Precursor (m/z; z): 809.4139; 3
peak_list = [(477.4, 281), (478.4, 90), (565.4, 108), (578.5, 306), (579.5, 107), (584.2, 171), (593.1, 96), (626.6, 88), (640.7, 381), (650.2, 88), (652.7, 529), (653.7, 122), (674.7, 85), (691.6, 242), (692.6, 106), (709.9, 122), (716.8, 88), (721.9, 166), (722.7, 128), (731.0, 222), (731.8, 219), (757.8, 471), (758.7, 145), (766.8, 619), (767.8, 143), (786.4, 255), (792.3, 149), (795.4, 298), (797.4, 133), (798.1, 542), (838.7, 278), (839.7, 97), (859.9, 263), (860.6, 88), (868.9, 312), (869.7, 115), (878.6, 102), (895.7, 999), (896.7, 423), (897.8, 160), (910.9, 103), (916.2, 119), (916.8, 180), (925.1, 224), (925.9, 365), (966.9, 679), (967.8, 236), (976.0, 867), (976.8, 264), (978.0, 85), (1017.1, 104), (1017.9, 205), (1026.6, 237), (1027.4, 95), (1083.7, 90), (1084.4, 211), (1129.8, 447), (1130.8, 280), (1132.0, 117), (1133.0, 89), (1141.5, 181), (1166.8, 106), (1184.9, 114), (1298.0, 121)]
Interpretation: ASELFHVLEGTIYAGFITTDNK - 99%
Mods: none | Chemical formula: C111H168N26O35 | Matched intensity: 52% | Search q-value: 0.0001 | Measured neutral mass: 2425.220 Da
Identified fragments:
- 477.4: y4
- 478.4: y4 13C
- 578.5: y5
- 579.5: y5 13C
- 584.2: b11-H2O²⁺
- 593.1: b11²⁺
- 640.7: b12-H2O²⁺
- 691.6: y6
- 692.6: y6 13C
- 731.0: b13²⁺
- 757.8: b14-H2O²⁺
- 766.8: b14²⁺
- 795.4: b15²⁺
- 838.7: y7
- 839.7: y7 13C
- 868.9: b16²⁺
- 878.6: y8-NH3
- 895.7: y8
- 896.7: y8 13C
- 925.1: b17²⁺
- 966.9: y9
- 967.8: y9 13C
- 1083.7: b10 or b20²⁺
- 1129.8: y10
- 1130.8: y10 13C
- 1184.9: b11
- 1298.0: b12

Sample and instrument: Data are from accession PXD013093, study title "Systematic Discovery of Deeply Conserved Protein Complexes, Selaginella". The sample was prepared from Selaginella moellendorffii. Recorded for this sample: run type: fraction series; material: green tissue; extract: native protein extract, size exclusion chromatography; fraction: SEC fraction 26. The proteins were cleaved with trypsin. The mass spectrometer was Orbitrap Fusion Lumos. Low-resolution MS/MS; allow 0.5 m/z on fragment masses.